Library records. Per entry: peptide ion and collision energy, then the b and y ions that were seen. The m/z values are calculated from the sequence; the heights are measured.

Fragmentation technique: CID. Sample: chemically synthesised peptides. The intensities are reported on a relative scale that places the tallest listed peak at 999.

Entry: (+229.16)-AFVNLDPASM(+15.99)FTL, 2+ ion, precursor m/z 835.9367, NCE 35
301.207 | 40 [b1+]
380.218 | 30 [y3+]
448.276 | 60 [b2+]
527.253 | 30 [y4+]
547.344 | 210 [b3+]
614.285 | 80 [y5+]
661.387 | 40 [b4+]
774.471 | 330 [b5+]
782.375 | 579 [y7+]
889.498 | 999 [b6+]
897.402 | 220 [y8+]
986.551 | 10 [b7+]
1010.486 | 20 [y9+]
1057.588 | 280 [b8+]
1124.529 | 170 [y10+]
1144.620 | 120 [b9+]
1223.598 | 30 [y11+]
1291.655 | 130 [b10+]
1370.666 | 70 [y12+]
1438.724 | 30 [b11+]

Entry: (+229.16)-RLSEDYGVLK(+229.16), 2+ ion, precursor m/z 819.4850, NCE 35
376.276 | 230 [y1+]
386.271 | 70 [b1+]
489.360 | 150 [y2+]
499.355 | 20 [b2+]
575.309 | 20 [b8++]
586.387 | 40 [b3+]
588.428 | 40 [y3+]
631.851 | 60 [b9++]
645.450 | 90 [y4+]
715.430 | 210 [b4+]
808.513 | 839 [y5+]
830.457 | 999 [b5+]
923.540 | 180 [y6+]
993.520 | 40 [b6+]
1050.542 | 30 [b7+]
1052.583 | 30 [y7+]
1139.615 | 60 [y8+]
1149.610 | 90 [b8+]
1252.699 | 120 [y9+]
1262.694 | 140 [b9+]

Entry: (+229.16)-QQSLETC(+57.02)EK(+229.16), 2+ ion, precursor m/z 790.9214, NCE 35
358.229 | 466 [b1+]
376.276 | 533 [y1+]
486.287 | 466 [b2+]
505.318 | 266 [y2+]
573.319 | 533 [b3+]
665.349 | 266 [y3+]
686.403 | 333 [b4+]
766.397 | 999 [y4+]
815.446 | 866 [b5+]
895.439 | 599 [y5+]
916.494 | 400 [b6+]
1008.523 | 466 [y6+]
1076.524 | 200 [b7+]
1095.555 | 799 [y7+]
1205.567 | 666 [b8+]
1223.614 | 666 [y8+]

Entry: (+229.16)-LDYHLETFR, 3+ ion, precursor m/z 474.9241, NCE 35
175.119 | 20 [y1+]
322.187 | 10 [y2+]
379.705 | 260 [b4++]
401.714 | 220 [y6++]
423.235 | 100 [y3+]
436.247 | 80 [b5++]
458.281 | 999 [b2+]
483.246 | 789 [y7++]
500.769 | 30 [b6++]
551.293 | 20 [b7++]
552.278 | 340 [y4+]
621.345 | 230 [b3+]
665.362 | 589 [y5+]
758.403 | 50 [b4+]

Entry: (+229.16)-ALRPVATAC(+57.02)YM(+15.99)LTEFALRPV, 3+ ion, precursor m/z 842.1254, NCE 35
285.700 | 41 [b3++]
301.207 | 61 [b1+]
371.240 | 122 [y3+]
383.760 | 41 [b5++]
414.291 | 41 [b2+]
416.240 | 20 [y7++]
466.764 | 20 [y8++]
469.803 | 82 [b7++]
484.324 | 122 [y4+]
505.321 | 122 [b8++]
523.306 | 20 [y9++]
555.361 | 224 [y5+]
570.393 | 82 [b3+]
585.337 | 408 [b9++]
667.445 | 489 [b4+]
678.355 | 61 [y11++]
702.430 | 612 [y6+]
740.386 | 999 [b11++]
758.370 | 82 [y12++]
766.514 | 163 [b5+]
793.889 | 387 [y13++]
796.928 | 693 [b12++]
831.472 | 265 [y7+]
847.452 | 41 [b13++]
879.931 | 571 [y15++]
911.973 | 489 [b14++]
929.466 | 41 [y16++]
932.520 | 612 [y8+]
938.598 | 61 [b7+]
977.992 | 61 [y17++]
985.508 | 204 [b15++]
1009.636 | 82 [b8+]
1021.026 | 326 [b16++]
1045.604 | 510 [y9+]
1056.042 | 20 [y18++]
1077.568 | 204 [b17++]
1112.584 | 41 [y19++]
1155.619 | 387 [b18++]
1169.666 | 61 [b9+]
1192.639 | 82 [y10+]
1332.730 | 61 [b10+]
1355.703 | 61 [y11+]
1515.733 | 41 [y12+]

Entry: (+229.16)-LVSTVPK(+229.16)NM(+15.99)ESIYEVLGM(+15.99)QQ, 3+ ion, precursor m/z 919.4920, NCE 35
275.135 | 10 [y2+]
343.254 | 20 [b1+]
422.170 | 20 [y3+]
442.323 | 20 [b2+]
479.192 | 120 [y4+]
592.276 | 170 [y5+]
649.416 | 20 [b8++]
691.344 | 80 [y6+]
722.934 | 50 [b9++]
729.471 | 140 [b5+]
820.387 | 80 [y7+]
826.524 | 10 [b6+]
830.971 | 60 [b11++]
887.513 | 380 [b12++]
965.976 | 20 [y14++]
969.045 | 230 [b13++]
983.450 | 70 [y8+]
1014.503 | 300 [y15++]
1033.566 | 210 [b14++]
1064.037 | 20 [y16++]
1083.100 | 390 [b15++]
1096.534 | 10 [y9+]
1114.561 | 30 [y17++]
1139.642 | 999 [b16++]
1158.077 | 40 [y18++]
1168.153 | 180 [b17++]
1183.566 | 10 [y10+]
1207.611 | 50 [y19++]
1241.671 | 420 [b18++]
1297.824 | 10 [b8+]
1305.700 | 120 [b19++]
1573.902 | 20 [b10+]

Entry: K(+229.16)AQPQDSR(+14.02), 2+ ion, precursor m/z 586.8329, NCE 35
189.135 | 20 [y1+]
276.167 | 709 [y2+]
429.302 | 70 [b2+]
492.769 | 20 [b7++]
557.361 | 250 [b3+]
616.305 | 60 [y5+]
744.363 | 10 [y6+]
782.472 | 40 [b5+]
815.401 | 20 [y7+]
897.499 | 999 [b6+]
984.531 | 50 [b7+]

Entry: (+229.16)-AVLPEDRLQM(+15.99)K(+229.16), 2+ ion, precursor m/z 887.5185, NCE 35
301.207 | 90 [b1+]
376.276 | 140 [y1+]
400.276 | 140 [b2+]
460.781 | 100 [y5++]
513.360 | 200 [b3+]
518.295 | 30 [y6++]
523.311 | 30 [y2+]
562.337 | 10 [b8++]
610.413 | 10 [b4+]
626.367 | 30 [b9++]
631.342 | 50 [y8++]
651.370 | 40 [y3+]
699.884 | 70 [b10++]
737.418 | 20 [y10++]
739.455 | 140 [b5+]
764.454 | 30 [y4+]
854.482 | 999 [b6+]
920.555 | 220 [y5+]
1010.583 | 10 [b7+]
1035.582 | 60 [y6+]
1123.667 | 20 [b8+]
1251.726 | 70 [b9+]
1261.677 | 220 [y8+]
1374.761 | 60 [y9+]
1398.761 | 40 [b10+]
1473.830 | 30 [y10+]

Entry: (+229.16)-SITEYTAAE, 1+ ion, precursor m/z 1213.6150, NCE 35
430.286 | 80 [b2+]
531.334 | 120 [b3+]
660.377 | 549 [b4+]
823.440 | 609 [b5+]
924.488 | 669 [b6+]
995.525 | 819 [b7+]
1066.562 | 999 [b8+]